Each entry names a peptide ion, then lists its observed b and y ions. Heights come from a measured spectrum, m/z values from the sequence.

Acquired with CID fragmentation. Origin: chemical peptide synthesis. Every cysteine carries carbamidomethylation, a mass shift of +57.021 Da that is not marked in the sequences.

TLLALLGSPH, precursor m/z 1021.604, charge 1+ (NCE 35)
328.223,40 (b3)
340.162,86 (y3)
397.183,475 (y4)
399.260,146 (b4)
510.267,531 (y5)
512.344,355 (b5)
623.351,515 (y6)
625.428,367 (b6)
682.450,224 (b7)
694.388,468 (y7)
769.482,999 (b8)
807.472,380 (y8)
866.535,143 (b9)
920.556,24 (y9)

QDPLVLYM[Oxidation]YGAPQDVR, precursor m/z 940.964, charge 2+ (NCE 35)
274.187,50 (y2)
341.146,8 (b3)
389.214,30 (y3)
453.227,5 (y8^2+)
454.230,27 (b4)
517.273,14 (y4)
526.745,4 (y9^2+)
553.298,169 (b5)
608.277,8 (y10^2+)
614.326,999 (y5)
664.819,30 (y11^2+)
666.382,146 (b6)
685.363,208 (y6)
714.353,32 (y12^2+)
742.384,338 (y7)
770.895,9 (y13^2+)
819.421,659 (y14^2+)
829.445,120 (b7)
905.448,248 (y8)
976.481,112 (b8)
1052.483,250 (y9)
1139.544,164 (b9)
1196.566,115 (b10)
1215.546,482 (y10)
1267.603,465 (b11)
1328.630,587 (y11)
1364.656,33 (b12)
1427.699,86 (y12)
1492.714,23 (b13)
1540.783,4 (y13)
1607.741,60 (b14)
1637.836,26 (y14)
1706.809,38 (b15)
1752.863,3 (y15)

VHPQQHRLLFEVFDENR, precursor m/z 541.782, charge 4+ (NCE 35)
175.119,10 (y1)
209.606,3 (y3^2+)
237.135,44 (b2)
243.126,8 (b6^3+)
267.119,9 (y4^2+)
289.162,30 (y2)
295.160,3 (b7^3+)
295.656,3 (b5^2+)
334.187,2 (b3)
340.654,313 (y5^2+)
364.185,4 (b6^2+)
370.549,10 (b9^3+)
390.188,62 (y6^2+)
418.204,108 (y3)
419.572,34 (b10^3+)
442.236,44 (b7^2+)
454.709,21 (y7^2+)
462.586,290 (b11^3+)
495.609,623 (b12^3+)
525.607,52 (y12^3+)
528.243,32 (y8^2+)
533.231,444 (y4)
555.320,20 (b9^2+)
568.294,5 (y13^3+)
582.974,219 (b14^3+)
590.305,6 (b5)
625.988,61 (b15^3+)
628.854,39 (b10^2+)
641.327,7 (y10^2+)
680.300,340 (y5)
693.375,624 (b11^2+)
719.378,7 (y11^2+)
727.363,297 (b6)
742.910,999 (b12^2+)
779.368,30 (y6)
816.444,42 (b13^2+)
851.937,4 (y13^2+)
873.957,11 (b14^2+)
883.465,2 (b7)
908.411,8 (y7)
938.479,2 (b15^2+)
1055.479,1 (y8)

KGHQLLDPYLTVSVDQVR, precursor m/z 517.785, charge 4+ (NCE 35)
175.119,117 (y1)
186.124,8 (b2)
201.627,34 (y3^2+)
226.124,32 (b4^2+)
226.475,32 (b6^3+)
259.140,23 (y4^2+)
274.187,121 (y2)
282.666,12 (b5^2+)
297.168,7 (b8^3+)
308.674,105 (y5^2+)
323.183,18 (b3)
339.208,43 (b6^2+)
351.522,9 (b9^3+)
352.190,276 (y6^2+)
389.217,53 (b10^3+)
396.722,73 (b7^2+)
402.246,750 (y3)
422.900,268 (b11^3+)
445.248,37 (b8^2+)
452.248,150 (y8^2+)
484.933,599 (b13^3+)
508.790,161 (y9^2+)
517.273,2 (y4)
517.956,3 (b14^3+)
526.780,149 (b9^2+)
556.298,83 (b15^3+)
564.325,17 (b5)
583.322,303 (b10^2+)
590.322,23 (y10^2+)
616.341,371 (y5)
628.339,22 (y16^3+)
632.007,189 (b17^3+)
633.846,619 (b11^2+)
638.848,27 (y11^2+)
647.346,26 (y17^3+)
677.409,26 (b6)
683.380,334 (b12^2+)
696.362,22 (y12^2+)
703.373,999 (y6)
726.896,318 (b13^2+)
752.904,1 (y13^2+)
776.430,37 (b14^2+)
792.436,145 (b7)
802.442,74 (y7)
809.446,26 (y14^2+)
833.944,34 (b15^2+)
889.489,18 (b8)
897.973,82 (b16^2+)
903.489,44 (y8)
1052.552,2 (b9)
1179.637,1 (y10)

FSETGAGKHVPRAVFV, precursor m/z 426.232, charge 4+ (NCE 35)
235.108,67 (b2)
265.155,91 (y2)
296.184,1 (y5^2+)
305.815,5 (b9^3+)
308.852,2 (y8^3+)
338.838,36 (b10^3+)
344.711,64 (y6^2+)
351.550,3 (y9^3+)
364.150,10 (b3)
364.223,10 (y3)
370.557,5 (y10^3+)
389.690,6 (b8^2+)
394.237,33 (y11^3+)
394.245,33 (y7^2+)
435.260,7 (y4)
446.902,23 (b13^3+)
446.926,23 (y13^3+)
458.220,124 (b9^2+)
462.774,3 (y8^2+)
465.198,11 (b4)
479.925,999 (b14^3+)
507.754,193 (b10^2+)
518.951,320 (y15^3+)
522.219,58 (b5)
526.822,6 (y9^2+)
528.948,72 (b15^3+)
555.333,17 (y10^2+)
556.280,4 (b11^2+)
590.851,6 (y11^2+)
591.361,4 (y5)
593.257,10 (b6)
619.362,15 (y12^2+)
634.331,2 (b12^2+)
650.278,1 (b7)
669.849,13 (b13^2+)
669.886,13 (y13^2+)
688.414,76 (y6)
719.383,681 (b14^2+)
734.407,1 (y14^2+)
778.373,6 (b8)
787.482,1 (y7)
915.432,4 (b9)
924.541,1 (y8)
1014.500,1 (b10)

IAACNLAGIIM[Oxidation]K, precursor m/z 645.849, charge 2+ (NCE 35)
185.128,21 (b2)
256.166,51 (b3)
294.148,205 (y2)
324.691,3 (y6^2+)
381.233,1 (y7^2+)
407.232,711 (y3)
416.196,77 (b4)
438.255,17 (y8^2+)
518.270,130 (y9^2+)
520.316,137 (y4)
530.239,146 (b5)
553.788,824 (y10^2+)
577.338,999 (y5)
589.307,140 (y11^2+)
648.375,3 (y6)
714.360,257 (b7)
761.459,187 (y7)
771.382,67 (b8)
875.502,402 (y8)
884.466,411 (b9)
997.550,206 (b10)
1035.533,253 (y9)
1106.570,332 (y10)
1144.585,140 (b11)
1177.607,50 (y11)

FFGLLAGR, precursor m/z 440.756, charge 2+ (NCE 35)
175.119,14 (y1)
208.634,1 (y4^2+)
232.140,84 (y2)
265.176,1 (y5^2+)
295.144,340 (b2)
303.178,306 (y3)
352.166,147 (b3)
367.221,18 (y7^2+)
416.262,460 (y4)
465.250,175 (b4)
529.346,67 (y5)
578.334,179 (b5)
586.367,999 (y6)
649.371,74 (b6)
706.392,11 (b7)
733.436,59 (y7)

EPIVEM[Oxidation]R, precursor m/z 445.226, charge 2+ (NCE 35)
175.119,77 (y1)
227.103,3 (b2)
275.636,6 (y4^2+)
322.154,427 (y2)
332.178,396 (y5^2+)
340.187,4 (b3)
380.705,5 (y6^2+)
439.255,4 (b4)
451.197,999 (y3)
550.265,943 (y4)
568.298,12 (b5)
663.349,93 (y5)
715.333,1 (b6)
760.402,1 (y6)

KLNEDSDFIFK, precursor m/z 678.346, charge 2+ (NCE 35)
242.186,68 (b2)
294.181,615 (y2)
335.184,2 (y5^2+)
344.169,2 (b6^2+)
356.229,33 (b3)
407.265,108 (y3)
436.213,2 (y7^2+)
475.217,11 (b8^2+)
485.272,80 (b4)
500.735,4 (y8^2+)
531.759,17 (b9^2+)
554.334,999 (y4)
557.756,16 (y9^2+)
600.299,350 (b5)
605.293,24 (b10^2+)
614.298,40 (y10^2+)
687.331,22 (b6)
756.393,558 (y6)
802.358,842 (b7)
871.420,484 (y7)
949.426,353 (b8)
1000.462,254 (y8)
1062.510,939 (b9)
1114.505,985 (y9)
1209.579,396 (b10)
1227.589,775 (y10)

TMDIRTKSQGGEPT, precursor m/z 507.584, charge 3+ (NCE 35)
217.118,118 (y2)
233.095,56 (b2)
309.157,1 (b5^2+)
346.161,1 (y3)
348.122,39 (b3)
402.198,1 (y8^2+)
403.182,3 (y4)
423.729,28 (b7^2+)
452.722,10 (y9^2+)
460.204,7 (y5)
461.206,7 (b4)
530.773,18 (y10^2+)
531.274,18 (b9^2+)
587.315,62 (y11^2+)
588.262,19 (y6)
588.296,19 (b11^2+)
617.308,10 (b5)
644.828,511 (y12^2+)
652.817,999 (b12^2+)
675.294,1 (y7)
701.343,152 (b13^2+)
710.348,74 (y13^2+)
718.355,6 (b6)
803.389,1 (y8)
846.450,7 (b7)
904.437,1 (y9)
1173.622,1 (y11)